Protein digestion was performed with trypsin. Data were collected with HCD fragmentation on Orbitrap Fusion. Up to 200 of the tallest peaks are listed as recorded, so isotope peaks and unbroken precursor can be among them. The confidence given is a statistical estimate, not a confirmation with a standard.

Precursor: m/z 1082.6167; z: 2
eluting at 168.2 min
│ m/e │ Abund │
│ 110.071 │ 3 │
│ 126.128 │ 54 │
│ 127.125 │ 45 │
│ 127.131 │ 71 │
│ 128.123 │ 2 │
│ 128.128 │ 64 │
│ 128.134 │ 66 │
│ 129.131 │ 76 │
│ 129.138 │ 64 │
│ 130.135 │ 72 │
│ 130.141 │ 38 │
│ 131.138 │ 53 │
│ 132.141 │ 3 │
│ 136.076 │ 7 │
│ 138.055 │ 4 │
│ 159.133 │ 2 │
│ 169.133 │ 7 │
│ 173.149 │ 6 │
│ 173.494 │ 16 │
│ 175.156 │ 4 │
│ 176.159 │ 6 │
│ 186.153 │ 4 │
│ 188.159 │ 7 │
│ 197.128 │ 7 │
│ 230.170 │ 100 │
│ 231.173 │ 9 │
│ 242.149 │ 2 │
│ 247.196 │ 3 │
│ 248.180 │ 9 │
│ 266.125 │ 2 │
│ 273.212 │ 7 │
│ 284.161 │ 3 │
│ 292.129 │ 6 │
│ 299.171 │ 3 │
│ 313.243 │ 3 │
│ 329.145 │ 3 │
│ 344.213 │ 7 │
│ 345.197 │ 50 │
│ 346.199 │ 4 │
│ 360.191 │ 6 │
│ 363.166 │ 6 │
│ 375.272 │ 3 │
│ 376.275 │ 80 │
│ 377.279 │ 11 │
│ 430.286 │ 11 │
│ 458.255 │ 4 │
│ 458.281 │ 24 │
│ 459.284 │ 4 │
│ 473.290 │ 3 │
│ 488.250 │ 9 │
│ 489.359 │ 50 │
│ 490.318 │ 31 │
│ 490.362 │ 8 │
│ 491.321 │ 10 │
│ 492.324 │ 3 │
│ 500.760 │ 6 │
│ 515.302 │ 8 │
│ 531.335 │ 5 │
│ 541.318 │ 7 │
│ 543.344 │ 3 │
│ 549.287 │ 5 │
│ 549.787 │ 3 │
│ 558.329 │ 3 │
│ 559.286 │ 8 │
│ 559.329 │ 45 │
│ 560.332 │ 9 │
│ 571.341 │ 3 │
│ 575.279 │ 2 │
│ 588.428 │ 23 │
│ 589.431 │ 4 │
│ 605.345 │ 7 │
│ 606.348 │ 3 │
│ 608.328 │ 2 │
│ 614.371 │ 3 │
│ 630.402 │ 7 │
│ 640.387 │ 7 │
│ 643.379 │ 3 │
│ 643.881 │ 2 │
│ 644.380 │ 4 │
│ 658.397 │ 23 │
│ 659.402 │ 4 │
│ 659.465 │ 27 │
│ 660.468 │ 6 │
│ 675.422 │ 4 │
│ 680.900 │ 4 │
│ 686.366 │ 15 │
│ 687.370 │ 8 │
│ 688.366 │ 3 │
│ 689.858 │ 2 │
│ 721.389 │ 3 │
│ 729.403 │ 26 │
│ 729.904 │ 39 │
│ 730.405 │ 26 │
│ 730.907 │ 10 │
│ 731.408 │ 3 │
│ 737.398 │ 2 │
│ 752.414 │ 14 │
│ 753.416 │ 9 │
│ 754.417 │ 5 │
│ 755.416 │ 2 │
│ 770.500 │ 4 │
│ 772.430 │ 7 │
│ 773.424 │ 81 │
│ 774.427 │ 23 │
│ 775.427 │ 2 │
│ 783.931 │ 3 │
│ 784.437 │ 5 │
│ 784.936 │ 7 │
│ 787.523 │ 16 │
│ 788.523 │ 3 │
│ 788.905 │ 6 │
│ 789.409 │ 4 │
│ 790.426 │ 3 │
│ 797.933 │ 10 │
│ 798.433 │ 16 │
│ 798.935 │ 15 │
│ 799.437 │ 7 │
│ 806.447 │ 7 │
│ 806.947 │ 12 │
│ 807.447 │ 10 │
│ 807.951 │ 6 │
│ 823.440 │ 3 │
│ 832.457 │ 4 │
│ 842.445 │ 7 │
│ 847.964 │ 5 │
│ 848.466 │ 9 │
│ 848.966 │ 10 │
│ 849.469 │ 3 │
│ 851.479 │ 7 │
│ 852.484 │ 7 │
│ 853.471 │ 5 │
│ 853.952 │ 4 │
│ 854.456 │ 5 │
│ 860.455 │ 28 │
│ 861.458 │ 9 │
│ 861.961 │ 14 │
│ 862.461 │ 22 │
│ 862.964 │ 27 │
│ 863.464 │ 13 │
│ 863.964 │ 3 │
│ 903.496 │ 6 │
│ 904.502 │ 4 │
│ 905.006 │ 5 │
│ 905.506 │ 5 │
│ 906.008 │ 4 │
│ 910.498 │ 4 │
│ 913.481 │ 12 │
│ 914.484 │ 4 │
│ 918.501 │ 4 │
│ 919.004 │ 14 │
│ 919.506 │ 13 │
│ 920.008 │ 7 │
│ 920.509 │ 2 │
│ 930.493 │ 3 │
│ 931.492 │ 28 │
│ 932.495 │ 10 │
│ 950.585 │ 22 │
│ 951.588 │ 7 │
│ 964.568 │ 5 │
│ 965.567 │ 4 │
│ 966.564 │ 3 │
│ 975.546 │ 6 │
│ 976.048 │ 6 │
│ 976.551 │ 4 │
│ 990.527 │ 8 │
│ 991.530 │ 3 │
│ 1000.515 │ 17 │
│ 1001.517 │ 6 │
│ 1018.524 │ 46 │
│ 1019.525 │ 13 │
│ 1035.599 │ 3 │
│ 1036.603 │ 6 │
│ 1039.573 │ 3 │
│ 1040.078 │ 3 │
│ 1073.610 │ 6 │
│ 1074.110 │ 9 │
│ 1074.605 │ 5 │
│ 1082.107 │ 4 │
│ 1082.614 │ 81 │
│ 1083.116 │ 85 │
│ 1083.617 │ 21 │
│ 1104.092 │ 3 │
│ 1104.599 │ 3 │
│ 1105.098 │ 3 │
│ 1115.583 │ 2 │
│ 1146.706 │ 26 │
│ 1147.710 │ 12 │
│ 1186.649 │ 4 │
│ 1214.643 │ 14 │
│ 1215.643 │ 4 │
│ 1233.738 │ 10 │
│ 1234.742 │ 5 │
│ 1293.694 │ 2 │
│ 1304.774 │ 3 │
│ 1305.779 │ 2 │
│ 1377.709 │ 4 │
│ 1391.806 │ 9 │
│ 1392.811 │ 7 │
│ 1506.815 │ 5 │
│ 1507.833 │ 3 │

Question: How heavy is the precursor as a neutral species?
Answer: Neutral mass: 2163.219 Da; formula: (m/z − 1.00728) × 2.

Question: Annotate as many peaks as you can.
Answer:
ion	m/z
y1	376.275
y2	489.359
y3	588.428
y4	659.465
y5	787.523
y6	950.585
y8	1146.706
y9	1233.738
y10	1304.774
y11	1391.806
b1	345.197
b2	458.281
b3	559.329
b4	658.397
b5	773.424
b6	860.455
b7	931.492
b8	1018.524
b9	1115.583
b10	1214.643
b11	1377.709
y5-NH3	770.500
y10-NH3++	644.380
b3-H2O	541.318
b4-H2O	640.387
b6-H2O	842.445
b7-H2O	913.481
b8-H2O	1000.515
a2	430.286
a3	531.335
a4	630.402
a6	832.457
a7	903.496
a8	990.527
a10	1186.649
precursor-H2O++	1073.610
precursor-NH3++	1074.110
precursor++	1082.614
PV-CO internal	169.133
PV internal	197.128
SPV internal	284.161
YQ internal	292.129
QAV internal	299.171
PVY internal	360.191
YQA internal	363.166
PVYQ internal	488.250
PVYQA internal	559.286
immonium Y	136.076
intact tag	230.170
reporter ion	126.128
reporter ion	127.125
reporter ion	127.131
reporter ion	128.123
reporter ion	128.128
reporter ion	128.134
reporter ion	129.131
reporter ion	129.138
reporter ion	130.135
reporter ion	130.141
reporter ion	131.138
reporter ion isotope	132.141
intact tag isotope	231.173
b1 isotope	346.199
y1 isotope	377.279
b2 isotope	459.284
y2 isotope	490.362
b3 isotope	560.332
y3 isotope	589.431
b4 isotope	659.402
y4 isotope	660.468
b5 isotope	774.427
b5 2nd isotope	775.427
y5 isotope	788.523
b6 isotope	861.458
a7 isotope	904.502
a7 2nd isotope	905.506
b7-H2O isotope	914.484
b7 isotope	932.495
y6 isotope	951.588
a8 isotope	991.530
b8-H2O isotope	1001.517
b8 isotope	1019.525
precursor-NH3++ isotope	1074.605
precursor++ isotope	1083.116
precursor++ 2nd isotope	1083.617
y8 isotope	1147.710
b10 isotope	1215.643
y9 isotope	1234.742
y10 isotope	1305.779
y11 isotope	1392.811

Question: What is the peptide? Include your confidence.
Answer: [TMT6plex]-DLTVDSASPVYQAVIK[TMT6plex] (99%)

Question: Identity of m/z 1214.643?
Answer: The annotation at m/z 1214.643 is b10, which stands for the first 10 residues (DLTVDSASPV), charge 1+.

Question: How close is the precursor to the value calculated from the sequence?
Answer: Against the calculated m/z of 1082.6169, the error is -0.2 ppm.

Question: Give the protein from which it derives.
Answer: LIM domain binding 3 (LDB3, A0A8D1NJ73), residues 304 to 319 (other genes whose proteins hold it: 10).